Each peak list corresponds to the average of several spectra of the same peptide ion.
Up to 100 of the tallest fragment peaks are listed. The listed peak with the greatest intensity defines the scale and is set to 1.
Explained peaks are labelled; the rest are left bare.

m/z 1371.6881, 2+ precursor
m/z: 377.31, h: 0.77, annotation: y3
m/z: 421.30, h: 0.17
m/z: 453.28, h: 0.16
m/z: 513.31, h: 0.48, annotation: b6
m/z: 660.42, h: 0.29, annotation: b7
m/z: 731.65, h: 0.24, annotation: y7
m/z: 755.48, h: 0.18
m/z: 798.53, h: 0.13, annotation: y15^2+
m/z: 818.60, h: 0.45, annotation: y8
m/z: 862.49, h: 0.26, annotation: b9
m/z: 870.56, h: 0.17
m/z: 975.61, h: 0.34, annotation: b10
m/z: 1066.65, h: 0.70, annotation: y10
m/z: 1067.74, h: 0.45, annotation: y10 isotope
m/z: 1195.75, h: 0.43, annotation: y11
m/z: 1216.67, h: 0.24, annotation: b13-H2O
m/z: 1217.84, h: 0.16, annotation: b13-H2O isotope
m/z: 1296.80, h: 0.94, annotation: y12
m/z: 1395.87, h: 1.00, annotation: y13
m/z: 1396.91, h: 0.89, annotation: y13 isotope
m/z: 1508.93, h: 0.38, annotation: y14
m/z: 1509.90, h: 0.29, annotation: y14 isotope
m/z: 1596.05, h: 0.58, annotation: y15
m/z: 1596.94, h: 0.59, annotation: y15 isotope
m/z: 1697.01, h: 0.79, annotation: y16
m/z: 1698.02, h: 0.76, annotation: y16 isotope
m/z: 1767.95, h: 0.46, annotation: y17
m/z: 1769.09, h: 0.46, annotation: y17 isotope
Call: DAAALAM(ox)SDLATSIVTEFTSLAGIMAR - 0.99
Modified residues: oxidation on M7
Molecular formula: C117H196N30O41S2
Monoisotopic mass: 2741.3616 Da
Intensity explained: 95%
Cleavages seen: 14 of 26

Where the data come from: Sample source (organism): Zea mays. Fragmentation was carried out by HCD. Fragment masses are of low resolution, good to about 0.5 m/z.